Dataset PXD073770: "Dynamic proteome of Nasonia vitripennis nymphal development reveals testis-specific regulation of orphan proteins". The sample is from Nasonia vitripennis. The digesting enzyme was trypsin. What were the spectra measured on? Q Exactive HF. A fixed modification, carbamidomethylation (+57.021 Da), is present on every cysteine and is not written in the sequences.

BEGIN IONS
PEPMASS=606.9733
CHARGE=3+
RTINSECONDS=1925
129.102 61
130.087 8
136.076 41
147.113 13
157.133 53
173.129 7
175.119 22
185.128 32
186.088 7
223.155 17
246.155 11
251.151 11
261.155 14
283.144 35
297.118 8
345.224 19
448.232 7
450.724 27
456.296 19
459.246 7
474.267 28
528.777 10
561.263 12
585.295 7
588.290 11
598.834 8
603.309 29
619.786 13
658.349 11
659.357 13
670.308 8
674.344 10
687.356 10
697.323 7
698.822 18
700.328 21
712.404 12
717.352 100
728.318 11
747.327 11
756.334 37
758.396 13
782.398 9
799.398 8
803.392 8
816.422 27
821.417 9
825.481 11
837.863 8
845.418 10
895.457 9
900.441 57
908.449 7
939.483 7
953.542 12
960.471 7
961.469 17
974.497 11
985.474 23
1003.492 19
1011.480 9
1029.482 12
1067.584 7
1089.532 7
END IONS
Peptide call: KVGIM(ox)NADGTVNEEVAR
Estimated probability: 0.99
Could also be: n/a
Mods: oxidation on M5
Precursor error: +2.1 ppm
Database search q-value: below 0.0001
Taxon: Nasonia vitripennis
Order not shown by the fragments: K1-N6
Assigned peaks: 717.352 = y6, 900.441 = y8-NH3, 603.309 = y5, 474.267 = y4, 450.724 = y8-NH3++, 816.422 = y7, 985.474 = b10-H2O, 175.119 = y1, 700.328 = y6-NH3, 345.224 = y3, 1003.492 = b10, 659.357 = b6, 246.155 = y2, 974.497 = y9, 845.418 = b8, 799.398 = y7-NH3, 1089.532 = y10, 939.483 = b10-CH4SO, 585.295 = y5-H2O, 186.088 = internal NA, 459.246 = y8++